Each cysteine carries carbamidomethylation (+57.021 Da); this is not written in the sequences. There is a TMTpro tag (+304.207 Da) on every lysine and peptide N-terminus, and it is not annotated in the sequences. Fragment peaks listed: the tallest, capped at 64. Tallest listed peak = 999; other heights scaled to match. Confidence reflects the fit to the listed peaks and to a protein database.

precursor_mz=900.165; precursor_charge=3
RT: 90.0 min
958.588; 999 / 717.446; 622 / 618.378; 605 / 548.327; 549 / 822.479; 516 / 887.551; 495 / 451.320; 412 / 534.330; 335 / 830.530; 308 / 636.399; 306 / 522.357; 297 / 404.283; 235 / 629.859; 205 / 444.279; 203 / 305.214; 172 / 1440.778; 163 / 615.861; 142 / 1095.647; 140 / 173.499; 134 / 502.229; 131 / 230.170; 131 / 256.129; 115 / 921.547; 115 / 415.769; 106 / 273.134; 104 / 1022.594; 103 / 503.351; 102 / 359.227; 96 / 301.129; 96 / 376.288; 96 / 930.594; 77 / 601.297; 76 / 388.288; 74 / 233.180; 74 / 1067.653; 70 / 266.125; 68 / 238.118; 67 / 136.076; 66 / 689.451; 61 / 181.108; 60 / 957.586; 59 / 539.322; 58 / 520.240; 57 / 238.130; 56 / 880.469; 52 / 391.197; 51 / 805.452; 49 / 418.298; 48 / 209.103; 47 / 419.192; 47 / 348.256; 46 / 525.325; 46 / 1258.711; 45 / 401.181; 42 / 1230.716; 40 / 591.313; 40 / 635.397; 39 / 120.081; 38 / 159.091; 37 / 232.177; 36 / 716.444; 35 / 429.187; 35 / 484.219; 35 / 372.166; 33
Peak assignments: imm(Y) (136.08), imm(W) (159.09), internal AH-CO (181.11), internal AH (209.10), internal PGT-H2O (238.12), internal PGT (256.13), internal GAH (266.13), internal HY-CO (273.13), internal HY (301.13), tag ion (305.21), internal AHY (372.17), a1 (376.29), b1 (404.28), internal YPGT (419.19), internal GAHY (429.19), y1 (451.32), b2 (503.35), internal PGTYT (520.24), y2 (522.36), b8-H2O++ (539.32), b8++ (548.33), b3 (618.38), b9++ (629.86), y3 (636.40), a4 (689.45), b4 (717.45), y4-NH3 (805.45), y4 (822.48), b5 (830.53), b14-H2O++ (880.47), b6 (887.55), y5 (921.55), a7 (930.59), b7 (958.59), y6 (1022.59), a8 (1067.65), b8 (1095.65), a9 (1230.72), b9 (1258.71), y10 (1440.78)
Proposed sequence: VVDVIGAHYPGTYTVWNAK
Estimated probability: 0.99
Close rivals: none found
PTMs: only the fixed ones
Calculated monoisotopic mass: 2697.4776 Da
Bond coverage: 15 of 18
Source protein: Galactocerebrosidase (Galc, G3V6H1)
Position in protein: 246-264
Species: Rattus norvegicus
Measured neutral mass: 2697.473 Da
Order not fixed by the main ion series: P10-Y13

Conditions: This one is from Rattus norvegicus. The sample: material: whole brain. enzyme=trypsin. Instrument: Orbitrap Fusion (fragmentation by HCD).